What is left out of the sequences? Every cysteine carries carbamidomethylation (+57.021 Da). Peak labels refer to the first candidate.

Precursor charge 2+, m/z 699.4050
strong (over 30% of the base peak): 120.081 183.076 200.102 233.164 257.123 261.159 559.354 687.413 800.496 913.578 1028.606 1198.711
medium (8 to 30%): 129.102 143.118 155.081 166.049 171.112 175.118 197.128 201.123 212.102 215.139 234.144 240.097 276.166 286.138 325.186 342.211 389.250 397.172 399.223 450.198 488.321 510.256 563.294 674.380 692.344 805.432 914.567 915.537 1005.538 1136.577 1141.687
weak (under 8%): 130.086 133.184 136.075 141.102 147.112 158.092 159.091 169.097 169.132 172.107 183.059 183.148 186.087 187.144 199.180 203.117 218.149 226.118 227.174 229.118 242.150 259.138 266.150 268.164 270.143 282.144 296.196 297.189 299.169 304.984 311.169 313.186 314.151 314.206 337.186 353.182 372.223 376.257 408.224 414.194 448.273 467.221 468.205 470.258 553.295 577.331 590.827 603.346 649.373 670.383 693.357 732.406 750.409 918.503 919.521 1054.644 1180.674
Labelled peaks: 175.12 y1, 276.17 y2, 389.25 y3, 488.32 y4, 559.35 y5, 687.41 y6, 800.50 y7, 913.58 y8, 1028.61 y9, 1141.69 y10, 1198.71 y11, 200.10 b2, 257.12 b3, 158.09 y1-NH3, 259.14 y2-NH3, 372.22 y3-NH3, 670.38 y6-NH3, 183.08 b2-NH3, 240.10 b3-NH3, 353.18 b4-NH3, 467.22 b5-H2O, 468.21 b5-NH3, 172.11 a2, 143.12 internal GL-CO, 171.11 internal GL, 186.09 internal QG, 187.14 internal LT-CO, 197.13 internal LT-H2O, 199.18 internal LL-CO, 201.12 internal LD-CO, 215.14 internal LT, 227.17 internal LL, 229.12 internal LD, 242.15 internal LQ, 286.14 internal GLD, 296.20 internal VLT-H2O, 299.17 internal QGL, 313.19 internal LQA, 314.21 internal VLT, 399.22 internal GLDL, 414.19 internal QGLD, 470.26 internal DLLQ
Ranking:
1) AQGLDLLQAVLTR - almost certain
Modifications: none
Molecular formula: C61H108N18O19
Precursor mass error: -6.0 ppm
Share of listed intensity explained: 62%
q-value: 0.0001
Taxon: Mus musculus
Residues whose order the peaks leave open: A1-Q2

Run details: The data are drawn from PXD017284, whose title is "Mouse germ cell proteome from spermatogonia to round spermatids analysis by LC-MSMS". Derived from Mus musculus. Sample details: material: male germ cells; fraction: fraction 5. Proteins were subjected to digestion with trypsin. The fragmentation method was HCD, and the measurements were made on Q Exactive HF.